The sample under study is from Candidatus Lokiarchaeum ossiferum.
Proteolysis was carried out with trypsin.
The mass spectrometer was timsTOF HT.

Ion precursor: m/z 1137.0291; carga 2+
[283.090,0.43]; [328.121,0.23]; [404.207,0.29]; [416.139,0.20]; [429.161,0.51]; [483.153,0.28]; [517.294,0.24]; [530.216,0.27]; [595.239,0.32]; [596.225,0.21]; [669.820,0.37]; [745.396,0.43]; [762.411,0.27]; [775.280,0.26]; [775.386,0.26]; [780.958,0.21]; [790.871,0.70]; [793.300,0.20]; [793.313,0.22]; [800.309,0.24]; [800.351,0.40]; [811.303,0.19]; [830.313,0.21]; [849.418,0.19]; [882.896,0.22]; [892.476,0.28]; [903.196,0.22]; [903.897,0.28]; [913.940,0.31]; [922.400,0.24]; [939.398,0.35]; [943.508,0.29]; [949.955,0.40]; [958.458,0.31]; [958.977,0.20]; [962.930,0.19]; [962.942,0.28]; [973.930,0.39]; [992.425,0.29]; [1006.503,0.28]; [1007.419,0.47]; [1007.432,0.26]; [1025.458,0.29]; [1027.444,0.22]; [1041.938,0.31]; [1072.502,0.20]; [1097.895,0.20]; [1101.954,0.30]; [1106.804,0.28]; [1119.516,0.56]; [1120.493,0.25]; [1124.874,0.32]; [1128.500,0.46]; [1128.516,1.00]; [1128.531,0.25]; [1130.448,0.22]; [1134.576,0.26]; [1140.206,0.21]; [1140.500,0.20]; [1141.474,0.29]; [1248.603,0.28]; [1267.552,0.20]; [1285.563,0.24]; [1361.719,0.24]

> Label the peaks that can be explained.
p-NH3++ (1128.52), b_4-H2O (429.16), y_6 (745.40), y_15++ (913.94), b_9 (1025.46), y_7 (892.48), y_8 (1006.50), y_10 (1248.60), b_9-H2O (1007.43), y_9 (1134.58), y_13++ (775.39), y_11 (1361.72), y_18++ (1072.50), b_7-H2O (793.30), b_11 (1267.55), b_7 (811.30)

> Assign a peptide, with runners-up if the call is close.
- ETESNYSTLNQNFNNLTQR, probability 0.99

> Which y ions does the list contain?
y6, y7, y8, y9, y10, y11, y13, y15 and y18.